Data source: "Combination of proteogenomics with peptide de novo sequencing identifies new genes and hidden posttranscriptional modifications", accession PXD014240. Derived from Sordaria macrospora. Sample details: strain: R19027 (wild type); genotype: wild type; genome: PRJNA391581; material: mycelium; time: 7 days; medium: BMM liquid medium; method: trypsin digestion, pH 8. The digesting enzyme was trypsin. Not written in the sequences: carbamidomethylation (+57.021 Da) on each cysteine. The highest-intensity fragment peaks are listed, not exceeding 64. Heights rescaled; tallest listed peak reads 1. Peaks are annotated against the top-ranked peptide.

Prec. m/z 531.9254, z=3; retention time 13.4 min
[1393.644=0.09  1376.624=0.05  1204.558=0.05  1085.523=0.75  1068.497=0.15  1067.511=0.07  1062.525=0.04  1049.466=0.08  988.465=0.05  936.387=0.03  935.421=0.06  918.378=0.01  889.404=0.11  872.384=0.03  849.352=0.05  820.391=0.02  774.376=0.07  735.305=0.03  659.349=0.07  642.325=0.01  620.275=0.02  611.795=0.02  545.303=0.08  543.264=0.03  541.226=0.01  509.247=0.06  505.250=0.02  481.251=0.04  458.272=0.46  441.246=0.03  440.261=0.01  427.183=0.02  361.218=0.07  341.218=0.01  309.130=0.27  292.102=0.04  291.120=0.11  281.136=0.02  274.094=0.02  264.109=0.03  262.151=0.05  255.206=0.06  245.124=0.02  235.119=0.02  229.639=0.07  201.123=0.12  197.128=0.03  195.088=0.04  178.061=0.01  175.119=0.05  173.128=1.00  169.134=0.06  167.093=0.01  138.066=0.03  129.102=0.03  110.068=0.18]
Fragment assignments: {"y1+ +R": 175.119, "y2+ +S": 262.151, "y3+ +V": 361.218, "y4+ +P": 458.272, "y4++": 229.639, "y5+ +S": 545.303, "y6+ +N": 659.349, "y7+ +D": 774.376, "y8+ +D": 889.404, "y9+ +V": 988.465, "y10+ +P": 1085.523, "y10++": 543.264, "y11++ +H": 611.795, "y13+ +NG": 1393.644, "b2+ +SI": 201.123, "b5+ +NGH": 509.247, "b8+ +PVD": 820.391, "b9+ +D": 935.421, "b10+ +N": 1049.466, "y2-NH3+": 245.124, "y4-H2O+": 440.261, "y4-NH3+": 441.246, "y6-NH3+": 642.325, "y10-H2O+": 1067.511, "y10-NH3+": 1068.497, "y13-NH3+": 1376.624, "a2+": 173.128, "a5+": 481.251, "int. GH-CO": 167.093, "int. PV-CO": 169.134, "int. GH": 195.088, "int. PV": 197.128, "int. HP": 235.119, "int. NGH": 309.130, "int. PVDD": 427.183, "int. PVDDN": 541.226}
Candidates, best first:
1. SINGHPVDDNSPVSR - firm
Modifications: none; Error: +0.0 ppm; Matched intensity: 83%; Cleavages seen: 12 of 14; Source protein: GATA-type domain-containing protein (SMACR_09133, A0A8S8ZCD0); Protein positions: 213-227